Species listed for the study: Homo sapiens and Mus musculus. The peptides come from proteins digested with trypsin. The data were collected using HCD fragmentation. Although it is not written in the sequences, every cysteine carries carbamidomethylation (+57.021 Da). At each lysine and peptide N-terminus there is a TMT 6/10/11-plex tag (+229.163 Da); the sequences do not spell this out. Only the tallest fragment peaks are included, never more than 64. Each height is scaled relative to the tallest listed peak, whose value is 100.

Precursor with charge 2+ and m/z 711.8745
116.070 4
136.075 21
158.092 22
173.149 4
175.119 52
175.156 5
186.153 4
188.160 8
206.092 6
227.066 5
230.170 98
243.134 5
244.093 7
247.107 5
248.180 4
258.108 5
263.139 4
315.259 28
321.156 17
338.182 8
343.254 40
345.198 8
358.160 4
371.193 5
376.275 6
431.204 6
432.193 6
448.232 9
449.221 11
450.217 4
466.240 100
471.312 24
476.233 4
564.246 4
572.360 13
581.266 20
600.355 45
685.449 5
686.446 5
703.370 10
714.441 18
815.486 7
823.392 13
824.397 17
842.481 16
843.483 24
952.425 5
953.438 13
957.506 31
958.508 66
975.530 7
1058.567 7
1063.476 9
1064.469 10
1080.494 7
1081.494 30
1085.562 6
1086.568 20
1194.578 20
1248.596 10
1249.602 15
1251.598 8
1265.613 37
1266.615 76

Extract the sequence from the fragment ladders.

The precursor m/z of 711.8745 at charge 2+ translates to a neutral mass of 1421.734 Da.

Stepping through the y ions from the C-terminus, beginning from water plus a proton (19.018):
y1 175.119: +156.101 = R
y2 338.182: +163.063 = Y
y3 466.240: +128.058 = Q
y4 581.266: +115.026 = D
y6 823.392: +242.126 = maybe E + L/I; order not shown
y8 1080.494: +257.102 = maybe A + W, or C(+57.02) + P, or E + Q; order not shown
Going from the last y ion to the whole peptide (MH+): 342.25 = L/I with the terminal +229.16

b series, N-terminal end first, starting from the mass of a proton (1.007):
b1 343.254: +342.247 = L/I with the terminal +229.16
b2 471.312: +128.058 = Q
b3 600.355: +129.043 = E
b5 842.481: +242.126 = maybe E + L/I; order not shown
b6 957.506: +115.025 = D
b7 1085.562: +128.056 = Q
MH+ minus water minus the last b ion: 319.17 = maybe R + Y; order not shown

Combined: LQE[gap 242.126]DQYR. These steps give only the mass of each gap. L = Leu or Ile.

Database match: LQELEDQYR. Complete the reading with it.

The gap of 242.126 is LE, calculated 242.127.
Peptide mass: 1421.735 Da (calculated).

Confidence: confident, 99%
Fragment assignments: 136.075 [immonium Y] | 158.092 [y1-NH3] | 175.119 [y1] | 230.170 [intact tag] | 243.134 [int(EL)] | 244.093 [int(DQ)] | 258.108 [int(QE)] | 315.259 [a1] | 321.156 [y2-NH3] | 338.182 [y2] | 343.254 [b1] | 358.160 [int(LED)] | 371.193 [int(QEL)] | 448.232 [y3-H2O] | 466.240 [y3] | 471.312 [b2] | 564.246 [y4-NH3] | 572.360 [a3] | 581.266 [y4] | 600.355 [b3] | 823.392 [y6] | 842.481 [b5] | 957.506 [b6] | 1063.476 [y8-NH3] | 1080.494 [y8] | 1085.562 [b7]